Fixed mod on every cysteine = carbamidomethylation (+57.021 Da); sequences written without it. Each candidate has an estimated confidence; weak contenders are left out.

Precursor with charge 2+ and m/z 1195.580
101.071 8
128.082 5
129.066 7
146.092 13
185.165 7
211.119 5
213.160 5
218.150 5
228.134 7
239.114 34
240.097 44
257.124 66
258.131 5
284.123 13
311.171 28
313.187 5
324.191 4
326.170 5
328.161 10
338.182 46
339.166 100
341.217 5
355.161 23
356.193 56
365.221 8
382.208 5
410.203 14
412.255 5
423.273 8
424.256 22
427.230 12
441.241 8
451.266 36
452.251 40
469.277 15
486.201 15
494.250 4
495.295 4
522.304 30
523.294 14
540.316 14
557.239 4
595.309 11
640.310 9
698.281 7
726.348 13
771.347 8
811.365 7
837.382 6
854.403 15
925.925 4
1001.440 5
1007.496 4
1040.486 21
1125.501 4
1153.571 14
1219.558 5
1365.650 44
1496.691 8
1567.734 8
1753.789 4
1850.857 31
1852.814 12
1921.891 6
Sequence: QQVIAPGEAMPDIWQMTEFAK
Certainty: 0.99
Monoisotopic mass: 2389.1446 Da
Share of listed intensity explained: 78%
Backbone bonds with an ion: 15 of 20
Source protein: Nitrate reductase (napA, A0AAI8QH72)
Precursor neutral mass: 2389.145 Da
Residues whose order the peaks leave open: G7-E8, P11-D12, T17-E18, A20-K21
Peak identities:
ion	m/z
b3-NH3	339.166
b2	257.124
b3	356.193
b3-H2O	338.182
y11	1365.650
b2-NH3	240.097
b4-NH3	452.251
b4-H2O	451.266
b2-H2O	239.114
y16	1850.857
b5-H2O	522.304
int. APGE	355.161
y8	1040.486
y7	854.403
int. PGEAM	486.201
b4	469.277
y9	1153.571
b5	540.316
y6	726.348
int. PGE	284.123
y5	595.309
int. PDIWQ	640.310
y12	1496.691
int. PDIWQM	771.347
a1	101.071
y3	365.221
y13	1567.734
int. QV	228.134
int. VI-CO	185.165
y7-NH3	837.382
y17	1921.891
int. PDI	326.170
int. QVI	341.217
int. QVIA	412.255
y2	218.150
int. VI	213.160
y16^2	925.925
y15	1753.789
b10-H2O	1007.496

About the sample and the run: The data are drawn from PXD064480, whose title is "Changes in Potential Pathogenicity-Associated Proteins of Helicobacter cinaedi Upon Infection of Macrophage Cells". In terms of species, the sample is from Helicobacter cinaedi CCUG 18818 = ATCC BAA-847. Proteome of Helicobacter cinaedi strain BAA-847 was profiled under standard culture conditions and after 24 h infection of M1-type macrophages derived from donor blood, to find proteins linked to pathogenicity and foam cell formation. Experimental condition: strain: ATCC BAA-847. Enzyme: trypsin. Instrument: Q Exactive HF.